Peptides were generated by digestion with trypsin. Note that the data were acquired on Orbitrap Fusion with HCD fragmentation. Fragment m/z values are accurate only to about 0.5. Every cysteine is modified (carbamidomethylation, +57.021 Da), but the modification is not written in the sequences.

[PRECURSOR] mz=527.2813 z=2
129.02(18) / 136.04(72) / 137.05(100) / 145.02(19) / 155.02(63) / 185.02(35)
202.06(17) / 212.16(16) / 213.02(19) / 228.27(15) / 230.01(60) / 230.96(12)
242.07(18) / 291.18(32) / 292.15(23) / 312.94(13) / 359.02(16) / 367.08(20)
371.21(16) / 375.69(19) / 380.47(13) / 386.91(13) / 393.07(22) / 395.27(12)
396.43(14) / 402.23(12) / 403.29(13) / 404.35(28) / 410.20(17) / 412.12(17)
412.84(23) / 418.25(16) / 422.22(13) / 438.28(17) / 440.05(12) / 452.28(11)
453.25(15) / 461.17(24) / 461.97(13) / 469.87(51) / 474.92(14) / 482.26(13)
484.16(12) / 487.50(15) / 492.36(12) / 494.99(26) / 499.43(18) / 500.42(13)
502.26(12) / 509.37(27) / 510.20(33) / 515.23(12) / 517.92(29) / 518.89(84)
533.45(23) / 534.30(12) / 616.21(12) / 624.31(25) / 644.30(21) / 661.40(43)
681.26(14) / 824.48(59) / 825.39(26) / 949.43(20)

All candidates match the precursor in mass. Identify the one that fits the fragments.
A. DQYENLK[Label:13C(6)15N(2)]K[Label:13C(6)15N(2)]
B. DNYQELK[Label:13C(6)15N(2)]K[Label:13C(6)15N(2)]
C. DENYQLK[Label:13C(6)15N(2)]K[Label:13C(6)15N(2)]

Which one? B, DNYQELK[Label:13C(6)15N(2)]K[Label:13C(6)15N(2)].

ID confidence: almost certain, 99%
Labelled peaks: 136.04: Imm-Y; 137.05: y1-18; 155.02: y1; 202.06: a2; 213.02: b2-17; 230.01: b2; 291.18: y2; 393.07: b3; 404.35: y3; 412.84: y6^2+; 469.87: y7^2+; 533.45: y4; 661.40: y5; 824.48: y6; 825.39: y6 isotope